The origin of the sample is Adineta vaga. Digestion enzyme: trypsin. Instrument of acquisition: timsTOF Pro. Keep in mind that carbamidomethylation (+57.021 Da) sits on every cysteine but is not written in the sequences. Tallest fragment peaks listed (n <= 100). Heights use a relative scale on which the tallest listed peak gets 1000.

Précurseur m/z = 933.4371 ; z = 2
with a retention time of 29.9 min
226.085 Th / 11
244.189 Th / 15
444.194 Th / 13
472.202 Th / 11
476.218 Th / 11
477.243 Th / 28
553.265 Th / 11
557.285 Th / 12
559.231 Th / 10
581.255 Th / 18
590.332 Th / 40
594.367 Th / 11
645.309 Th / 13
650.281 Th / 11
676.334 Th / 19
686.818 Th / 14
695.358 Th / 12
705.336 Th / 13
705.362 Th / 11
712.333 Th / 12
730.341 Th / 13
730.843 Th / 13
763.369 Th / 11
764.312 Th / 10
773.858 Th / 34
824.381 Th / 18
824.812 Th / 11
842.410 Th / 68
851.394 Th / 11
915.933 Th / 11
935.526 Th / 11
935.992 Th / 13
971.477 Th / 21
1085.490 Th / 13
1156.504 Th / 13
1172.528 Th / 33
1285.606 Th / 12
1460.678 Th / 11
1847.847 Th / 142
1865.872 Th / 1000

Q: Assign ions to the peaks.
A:
y4 477.243
y5 590.332
y6 705.362
y7 842.410
y9 1085.490
y10 1172.528
y11 1285.606
y12 2+ 686.818
y13 2+ 730.341
y14 2+ 773.858
y15 2+ 824.381
b6 581.255
y16-NH3 2+ 851.394
b5-H2O 476.218
b7-H2O 676.334
b8-H2O 763.369
a6 553.265
precursor 1865.872
y13 2+ isotope 730.843

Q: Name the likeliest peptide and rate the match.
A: FATSSSLSDQHDLSTNR
Confidence: confident
Other contenders: none found

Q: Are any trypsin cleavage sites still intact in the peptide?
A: No site was missed.

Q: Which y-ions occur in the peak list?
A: y4, y5, y6, y7, y9, y10, y11, y12, y13, y14 and y15.

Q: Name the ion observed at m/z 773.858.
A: m/z: 773.858 | Ion: y14 2+ | Description: the last 14 residues (SSSLSDQHDLSTNR), charge 2+

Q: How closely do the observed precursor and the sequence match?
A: The calculated m/z is 933.4348, so the error is +2.4 ppm.